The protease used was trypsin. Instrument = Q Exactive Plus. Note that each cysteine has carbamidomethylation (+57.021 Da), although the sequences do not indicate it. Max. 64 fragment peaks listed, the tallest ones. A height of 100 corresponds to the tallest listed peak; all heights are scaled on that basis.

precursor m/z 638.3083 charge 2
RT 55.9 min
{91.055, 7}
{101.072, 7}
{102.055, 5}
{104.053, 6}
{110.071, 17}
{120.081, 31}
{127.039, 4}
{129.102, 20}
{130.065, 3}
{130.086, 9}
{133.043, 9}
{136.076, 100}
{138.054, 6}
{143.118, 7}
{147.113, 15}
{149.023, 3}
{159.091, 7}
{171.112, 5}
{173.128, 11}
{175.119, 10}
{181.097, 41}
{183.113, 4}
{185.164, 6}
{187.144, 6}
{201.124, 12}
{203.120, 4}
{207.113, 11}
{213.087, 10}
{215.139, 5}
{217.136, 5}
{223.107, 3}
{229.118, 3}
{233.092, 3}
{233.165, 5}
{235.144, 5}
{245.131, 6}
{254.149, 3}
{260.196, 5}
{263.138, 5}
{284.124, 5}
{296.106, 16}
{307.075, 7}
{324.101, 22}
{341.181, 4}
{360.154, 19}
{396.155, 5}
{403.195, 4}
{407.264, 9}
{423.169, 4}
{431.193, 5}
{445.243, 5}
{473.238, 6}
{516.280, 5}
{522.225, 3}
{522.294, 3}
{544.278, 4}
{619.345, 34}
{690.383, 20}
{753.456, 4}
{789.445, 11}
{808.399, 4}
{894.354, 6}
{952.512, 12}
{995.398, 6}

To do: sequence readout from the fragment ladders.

Taking the precursor at m/z 638.3083 with its charge of 2+, we get a neutral mass of 1274.602 Da.

The y ladder begins at 19.018 (water plus a proton) and is read from the C-terminus:
y1 147.113: +128.095 = K
y2 260.196: +113.083 = L/I
y3 407.264: +147.068 = F
y4 522.294: +115.030 = D
y5 619.345: +97.051 = P
y6 690.383: +71.038 = A
y7 789.445: +99.062 = V
y8 952.512: +163.067 = Y
What remains between the final y ion and the whole peptide (MH+)? 323.10 = a gap, perhaps C(+57.02) + Y

These singly charged ions give only part of the sequence: (323.10 Da)YVAPDFLK. L = Leu or Ile.

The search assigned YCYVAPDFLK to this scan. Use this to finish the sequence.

YC[+57.0215] accounts for the 323.10 gap (calc. 323.094).
Total: 1274.601 Da calculated, 1274.602 Da from the precursor.

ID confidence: confident, 99%
Labelled peaks: immonium F at 120.081, y_1-H2O at 129.102, y_1-NH3 at 130.086, immonium C(cam) at 133.043, immonium Y at 136.076, int. VA-CO at 143.118, y_1 at 147.113, int. VA at 171.112, int. PD at 213.087, int. YV-CO at 235.144, y_2 at 260.196, int. YV at 263.138, int. APD at 284.124, a_2 at 296.106, b_2 at 324.101, int. PDF at 360.154, y_3 at 407.264, int. CYV at 423.169, int. APDF at 431.193, int. PDFL at 473.238, y_4 at 522.294, y_5 at 619.345, y_6 at 690.383, y_7 at 789.445, y_8 at 952.512